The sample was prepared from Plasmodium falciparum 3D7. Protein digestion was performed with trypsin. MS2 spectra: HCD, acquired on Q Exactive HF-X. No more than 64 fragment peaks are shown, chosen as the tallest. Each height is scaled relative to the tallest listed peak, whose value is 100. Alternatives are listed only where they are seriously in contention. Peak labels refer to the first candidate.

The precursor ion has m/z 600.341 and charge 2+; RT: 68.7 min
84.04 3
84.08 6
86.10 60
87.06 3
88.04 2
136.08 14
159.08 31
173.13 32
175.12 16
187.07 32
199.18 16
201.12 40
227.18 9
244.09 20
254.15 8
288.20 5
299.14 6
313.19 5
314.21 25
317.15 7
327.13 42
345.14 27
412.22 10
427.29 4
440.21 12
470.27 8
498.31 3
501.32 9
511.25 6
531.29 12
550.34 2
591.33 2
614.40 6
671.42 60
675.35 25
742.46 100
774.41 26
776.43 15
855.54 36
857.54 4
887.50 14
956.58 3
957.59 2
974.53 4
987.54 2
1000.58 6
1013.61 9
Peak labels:
| m/z | ion |
|---|---|
| 86.10 | immonium L/I |
| 87.06 | immonium N |
| 88.04 | a_1 |
| 159.08 | a_2 |
| 175.12 | y_1 |
| 187.07 | b_2 |
| 244.09 | b_3 |
| 317.15 | a_4 |
| 327.13 | b_4-H2O |
| 345.14 | b_4 |
| 440.21 | b_5-H2O |
| 498.31 | y_10-H2O^2+ |
| 501.32 | y_4 |
| 511.25 | b_6-H2O |
| 614.40 | y_5 |
| 671.42 | y_6 |
| 742.46 | y_7 |
| 855.54 | y_8 |
| 1013.61 | y_10 |
Sequence: DAGTIAGLNIVR (very high)
PTMs: none
Elemental formula: C51H90N16O17
Theoretical neutral mass: 1198.6670 Da